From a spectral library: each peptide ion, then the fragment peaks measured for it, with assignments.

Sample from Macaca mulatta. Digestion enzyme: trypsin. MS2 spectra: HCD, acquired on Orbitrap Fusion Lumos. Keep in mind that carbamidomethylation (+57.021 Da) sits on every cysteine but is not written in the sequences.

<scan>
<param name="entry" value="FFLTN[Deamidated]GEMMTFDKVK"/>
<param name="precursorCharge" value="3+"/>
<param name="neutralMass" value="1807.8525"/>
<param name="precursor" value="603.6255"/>
<m_z>147.113 159.091 178.209 178.227 187.144 201.124 215.139 233.165 246.181 261.160 267.150 267.183 278.152 295.110 295.145 302.098 326.246 370.158 374.277 385.138 403.147 408.228 433.140 489.306 492.248 500.253 516.245 534.186 591.314 593.289 628.284 636.374 641.800 642.291 643.894 647.215 650.801 665.226 692.320 701.325 706.315 737.422 739.304 748.862 757.867 792.364 810.391 822.894 831.412 831.903 850.451 868.461 888.447 923.400 975.038 999.504 1128.549 1154.484 1156.503 1185.562 1255.532 1282.583 1300.598 1401.647</m_z>
<RelativeIntensity>8 2 25 6 13 2 12 9 6 7 100 4 2 3 39 7 2 2 8 3 5 4 2 7 2 3 3 2 3 16 3 11 6 5 2 3 34 2 11 51 4 26 4 6 31 3 3 3 4 4 2 27 6 3 3 20 5 4 4 6 4 3 32 9</RelativeIntensity>
<annotation>"y1" "" "" "" "internal LT-CO" "" "internal LT" "internal FL-CO" "y2" "internal FL" "a2" "" "" "" "b2" "internal N[Deamidated]GE" "" "" "y3" "" "internal TN[Deamidated]GE" "b3" "internal N[Deamidated]GEM" "y4" "internal TFDK" "y8²⁺" "" "" "" "y10²⁺" "" "y5" "y11-H2O²⁺" "y11-NH3²⁺" "" "" "y11²⁺" "" "y12-H2O²⁺" "y12²⁺" "" "y6" "" "y13-H2O²⁺" "y13²⁺" "b7-H2O" "" "y14-NH3²⁺" "y14²⁺" "" "y7-H2O" "y7" "" "b8-H2O" "" "y8" "y9" "" "" "y10" "" "y11-H2O" "y11" "y12"</annotation>
</scan>
Reliability: confident, 99%

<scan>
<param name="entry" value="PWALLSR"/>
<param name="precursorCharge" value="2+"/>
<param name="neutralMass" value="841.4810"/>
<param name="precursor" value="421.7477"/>
<m_z>112.087 120.080 125.071 130.064 136.075 143.117 145.122 147.113 154.586 155.081 158.093 159.091 165.384 170.059 171.112 173.128 175.118 178.203 178.222 178.257 183.114 185.128 187.088 201.123 226.118 238.120 245.125 255.143 256.144 258.123 262.150 277.257 284.139 355.176 358.208 363.220 364.710 371.209 375.236 468.263 472.289 488.319 541.346 542.329 559.357 571.358 672.404 728.411 743.443 744.450 745.281 745.436</m_z>
<RelativeIntensity>1 1 26 2 4 4 1 1 1 3 2 11 1 3 2 3 8 9 9 1 1 3 2 2 2 2 5 2 34 2 5 1 21 5 4 2 3 3 10 2 10 19 3 4 100 4 7 2 2 3 2 75</RelativeIntensity>
<annotation>"Imm-R-NH3" "" "" "" "" "" "" "" "" "" "y1-NH3" "Imm-W" "" "" "" "internal LS-CO" "y1" "" "" "" "internal LS-H2O" "internal AL" "" "internal LS" "" "" "y2-NH3" "" "a2" "internal WA" "y2" "" "b2" "b3" "y3-NH3" "" "y6-NH3²⁺" "internal WAL" "y3" "b4" "" "y4" "y5-H2O" "y5-NH3" "y5" "" "" "y6-NH3" "" "" "" "y6"</annotation>
</scan>
Reliability: confident, 99%